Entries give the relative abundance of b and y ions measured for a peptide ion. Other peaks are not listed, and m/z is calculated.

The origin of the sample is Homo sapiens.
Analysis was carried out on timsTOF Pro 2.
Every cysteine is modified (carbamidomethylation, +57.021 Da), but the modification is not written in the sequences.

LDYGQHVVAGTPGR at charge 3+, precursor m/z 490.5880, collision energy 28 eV
447.25 = 26 y9++
487.26 = 59 y5+
539.79 = 16 y11++
558.30 = 63 y6+
621.32 = 38 y12++
657.37 = 100 y7+
678.84 = 31 y13++
714.32 = 38 b6+
756.44 = 52 y8+
813.39 = 15 b7+
893.50 = 27 y9+

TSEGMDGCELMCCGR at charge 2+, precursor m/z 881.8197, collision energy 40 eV
375.15 = 65 b4+
392.17 = 75 y3+
552.20 = 100 y4+
621.22 = 58 b6+
678.24 = 51 b7+
683.24 = 43 y5+
796.33 = 37 y6+
925.37 = 39 y7+
967.31 = 28 b9+
1080.40 = 21 b10+
1085.40 = 20 y8+
1142.42 = 31 y9+
1211.44 = 25 b11+
1257.45 = 51 y10+
1388.49 = 42 y11+
1445.51 = 19 y12+

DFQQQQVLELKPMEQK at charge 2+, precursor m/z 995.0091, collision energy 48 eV
391.16 = 35 b3+
404.21 = 41 y3+
519.22 = 33 b4+
632.31 = 100 y5+
647.28 = 31 b5+
760.40 = 10 y6+
775.34 = 23 b6+
873.49 = 32 y7+
874.41 = 47 b7+
987.49 = 15 b8+
1002.53 = 13 y8+
1115.61 = 21 y9+
1116.53 = 24 b9+
1214.68 = 22 y10+
1229.62 = 28 b10+
1470.80 = 21 y12+
1598.86 = 30 y13+

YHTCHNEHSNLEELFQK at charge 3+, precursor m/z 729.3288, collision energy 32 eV
301.13 = 82 b2+
422.24 = 57 y3+
535.32 = 32 y4+
540.21 = 76 b8++
583.73 = 97 b9++
640.75 = 79 b10++
664.37 = 96 y5+
687.34 = 59 y11++
697.29 = 59 b11++
761.81 = 45 b12++
793.41 = 76 y6+
812.89 = 73 y13++
826.33 = 76 b13++
882.87 = 90 b14++
906.49 = 37 y7+
942.35 = 64 b7+
943.43 = 73 y15++
956.41 = 100 b15++
1011.96 = 98 y16++
1020.44 = 35 b16++
1020.54 = 48 y8+
1107.57 = 48 y9+
1373.67 = 31 y11+

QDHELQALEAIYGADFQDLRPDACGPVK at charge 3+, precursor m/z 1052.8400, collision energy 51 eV
381.15 = 51 b3+
468.23 = 54 b8++
510.19 = 42 b4+
623.28 = 29 b5+
631.32 = 51 y6+
751.87 = 100 y13++
843.40 = 28 y8+
935.46 = 45 b8+
965.45 = 31 b17++
1111.53 = 12 y20++
1248.62 = 34 b11+
1267.62 = 35 y23++
1617.77 = 25 y14+